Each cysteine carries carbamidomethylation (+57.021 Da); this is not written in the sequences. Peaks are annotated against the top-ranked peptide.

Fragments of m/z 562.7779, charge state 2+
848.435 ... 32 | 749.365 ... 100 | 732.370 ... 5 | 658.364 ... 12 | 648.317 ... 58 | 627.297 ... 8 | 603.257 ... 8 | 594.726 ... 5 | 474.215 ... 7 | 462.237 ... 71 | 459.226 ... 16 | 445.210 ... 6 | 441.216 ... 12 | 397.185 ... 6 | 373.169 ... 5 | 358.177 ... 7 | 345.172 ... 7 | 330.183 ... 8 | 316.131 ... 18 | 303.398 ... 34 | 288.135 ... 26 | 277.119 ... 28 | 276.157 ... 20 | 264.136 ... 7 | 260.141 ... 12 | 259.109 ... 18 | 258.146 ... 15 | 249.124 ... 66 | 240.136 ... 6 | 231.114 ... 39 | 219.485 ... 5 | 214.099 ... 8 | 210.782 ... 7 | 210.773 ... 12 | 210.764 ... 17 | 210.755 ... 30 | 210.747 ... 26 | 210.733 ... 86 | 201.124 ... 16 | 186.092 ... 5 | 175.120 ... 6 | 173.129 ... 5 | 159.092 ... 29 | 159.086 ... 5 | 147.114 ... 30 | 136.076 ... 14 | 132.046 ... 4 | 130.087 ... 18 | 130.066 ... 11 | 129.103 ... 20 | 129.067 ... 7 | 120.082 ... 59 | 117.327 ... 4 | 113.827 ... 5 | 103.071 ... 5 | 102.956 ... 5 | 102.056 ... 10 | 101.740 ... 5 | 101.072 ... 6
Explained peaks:
- 147.114: y1 +K
- 276.157: y2 +E
- 462.237: y3 +W
- 648.317: y4 +W
- 749.365: y5 +T
- 848.435: y6 +V
- 277.119: b2 +EF
- 129.103: y1-18
- 130.087: y1-17
- 258.146: y2-18
- 445.210: y3-17
- 259.109: b2-18
- 358.177: b3-18
- 459.226: b4-18
- 102.056: a1
- 249.124: a2
- 173.129: int(VT-28)
- 201.124: int(VT)
- 260.141: int(TW-28)
- 288.135: int(TW)
- 316.131: int(WE)
- 345.172: int(WW-28)
- 373.169: int(WW)
- 474.215: int(TWW)
- 603.257: int(TWWE)
- 120.082: immonium F
- 159.092: immonium W
Likeliest peptide: EFVTWWEK - 0.99
PTMs: none; Molecular formula: C56H73N11O14; Precursor error: +6.6 ppm; Intensity explained: 63%; Bonds covered: 6 of 7; Neutral mass: 1123.541 Da; Order not shown by the fragments: E1-F2

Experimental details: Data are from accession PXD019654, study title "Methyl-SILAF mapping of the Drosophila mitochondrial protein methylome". The sample derives from Drosophila melanogaster. Digestion enzyme: trypsin. Peptide fragmentation: HCD.